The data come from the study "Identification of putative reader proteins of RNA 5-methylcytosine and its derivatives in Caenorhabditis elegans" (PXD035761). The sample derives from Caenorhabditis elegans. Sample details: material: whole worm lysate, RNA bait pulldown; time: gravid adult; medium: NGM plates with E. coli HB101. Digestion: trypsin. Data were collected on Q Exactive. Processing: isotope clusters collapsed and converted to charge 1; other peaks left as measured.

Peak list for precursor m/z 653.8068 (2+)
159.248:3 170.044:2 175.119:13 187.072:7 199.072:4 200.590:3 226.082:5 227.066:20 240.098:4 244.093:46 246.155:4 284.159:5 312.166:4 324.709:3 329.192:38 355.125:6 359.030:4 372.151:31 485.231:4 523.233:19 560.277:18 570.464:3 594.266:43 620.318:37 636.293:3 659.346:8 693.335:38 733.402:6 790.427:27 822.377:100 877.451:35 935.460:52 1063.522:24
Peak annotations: y1 (175.119), b2-18 (226.082), b2-17 (227.066), b2 (244.093), b3-17 (355.125), b3 (372.151), b4 (485.231), y4 (523.233), y5 (594.266), y6 (693.335), y7 (822.377), y8 (935.460), y9 (1063.522)
Candidates, best first:
- DQQLEVAC(+57.02)STR (99%)
Calculated mass: 1305.5983 Da | Mass error: +0.6 ppm | Share of listed intensity explained: 65% | Cleavages seen: 7 of 10 | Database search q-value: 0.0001 | Source protein: FErroChelatase-Like (fecl-1, G5EBW5) | Location: 354-364 | Neutral mass: 1305.599 Da